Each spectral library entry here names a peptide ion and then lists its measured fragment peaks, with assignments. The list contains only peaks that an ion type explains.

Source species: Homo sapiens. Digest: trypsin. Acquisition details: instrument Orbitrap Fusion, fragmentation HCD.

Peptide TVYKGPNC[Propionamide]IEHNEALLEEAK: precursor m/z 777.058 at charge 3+
173.129:73.0[a2] 201.124:42.0[b2] 218.151:28.0[y2] 292.167:41.8[internal-YK] 329.184:8.9[y3-H2O]
347.195:10.5[y3] 364.188:7.7[b3] 476.238:12.8[y4] 549.305:6.8[b5] 577.299:13.8[y10(2+)]
589.323:13.2[y5] 655.996:11.9[y17(3+)] 656.332:16.1[y17(3+)+i] 657.322:4.0[b11(2+)] 702.406:9.2[y6]
710.352:25.1[y18(3+)] 771.379:12.3[precursor-NH3(3+)] 773.443:13.4[y7] 778.866:6.1[b13(2+)] 785.386:7.4[y13(2+)]
814.385:10.0[b14(2+)] 842.405:4.6[y14(2+)] 870.925:13.7[b15(2+)] 890.934:20.9[y15(2+)] 902.483:12.9[y8]
910.440:8.1[y16-H2O(2+)] 910.936:13.9[y16-NH3(2+)] 919.446:100.0[y16(2+)] 927.468:6.1[b16(2+)] 983.492:33.5[y17(2+)]
991.984:10.1[b17(2+)] 1016.530:24.0[y9] 1056.515:10.6[b18(2+)] 1065.025:41.2[y18(2+)] 1153.589:18.8[y10]
1176.574:7.4[b10] 1282.633:15.7[y11] 1395.722:5.0[y12]
Probability: 90%

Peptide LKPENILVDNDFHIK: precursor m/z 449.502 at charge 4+
129.103:65.8[y1-H2O] 130.087:16.6[y1-NH3] 147.113:29.9[y1] 260.198:22.6[y2] 341.148:50.2[internal-PEN]
397.258:19.8[y3] 444.715:15.2[y7(2+)] 454.232:26.7[internal-PENI] 494.249:22.8[y8(2+)] 514.203:8.7[internal-NDFH]
544.327:26.9[y4] 564.319:14.8[b5-H2O] 565.300:34.5[b5-NH3] 582.324:39.6[b5] 659.354:18.1[y5]
678.387:13.1[b6-NH3] 695.411:31.9[b6] 773.397:37.2[y6] 871.402:16.3[y7-NH3] 888.424:100.0[y7]
987.492:22.4[y8]
Probability: 99%